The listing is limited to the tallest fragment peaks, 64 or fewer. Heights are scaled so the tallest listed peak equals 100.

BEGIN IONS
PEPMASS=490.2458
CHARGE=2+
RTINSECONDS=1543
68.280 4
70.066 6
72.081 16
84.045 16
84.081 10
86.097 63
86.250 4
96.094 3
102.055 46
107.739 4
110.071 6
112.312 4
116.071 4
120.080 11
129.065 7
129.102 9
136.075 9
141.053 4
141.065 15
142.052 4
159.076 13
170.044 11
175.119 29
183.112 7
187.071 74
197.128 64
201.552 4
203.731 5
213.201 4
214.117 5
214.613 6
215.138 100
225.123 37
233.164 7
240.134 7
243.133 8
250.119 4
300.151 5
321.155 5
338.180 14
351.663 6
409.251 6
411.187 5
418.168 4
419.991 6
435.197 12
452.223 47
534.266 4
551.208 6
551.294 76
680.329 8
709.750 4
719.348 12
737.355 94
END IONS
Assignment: ELGEVNYR [almost certain]
Error: -0.0 ppm
Matched intensity: 74%
Cleavages seen: 6 of 7
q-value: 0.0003
Protein match: PNPLA domain-containing protein (ASPBRDRAFT_675270, A0A1L9UKX2)
Protein positions: 205-212
Protein's organism: Aspergillus brasiliensis
Peak identities: 72.081 V immonium | 84.045 E-H2O immonium | 86.097 L/I immonium | 102.055 a1 | 136.075 Y immonium | 159.076 int(GE-CO) | 175.119 y1 | 187.071 int(GE) | 214.117 int(VN) | 215.138 a2 | 225.123 b2-H2O | 243.133 b2 | 300.151 b3 | 321.155 y2-NH3 | 338.180 y2 | 411.187 b4-H2O | 435.197 y3-NH3 | 452.223 y3 | 534.266 y4-NH3 | 551.294 y4 | 680.329 y5 | 719.348 y6-H2O | 737.355 y6

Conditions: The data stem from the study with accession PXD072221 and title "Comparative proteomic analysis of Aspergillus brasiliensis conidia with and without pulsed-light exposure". The sample originates from Aspergillus brasiliensis CBS 101740. Conditions of this sample: strain: CBS 101740; material: conidia; treatment: untreated control; dose: 0 J/cm2. The proteins had been digested by trypsin. Measured on Q Exactive HF.